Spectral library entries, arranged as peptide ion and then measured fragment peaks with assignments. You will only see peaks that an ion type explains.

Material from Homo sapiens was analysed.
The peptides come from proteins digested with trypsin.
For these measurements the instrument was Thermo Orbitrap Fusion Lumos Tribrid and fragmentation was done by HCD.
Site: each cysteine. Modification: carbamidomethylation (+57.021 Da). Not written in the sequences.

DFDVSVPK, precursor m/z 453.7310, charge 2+
84.080 18 Imm-K-NH3
88.039 20 a1
120.080 74 Imm-F
129.102 26 y1-H2O
130.086 8 y1-NH3
147.112 21 y1
187.107 14 internal VS
197.128 13 internal VP
226.155 12 y2-H2O
235.107 100 a2
244.165 96 y2
263.102 10 b2
284.124 24 internal DVS-H2O
302.134 12 internal DVS
378.131 7 b3
644.363 7 y6
Match confidence: good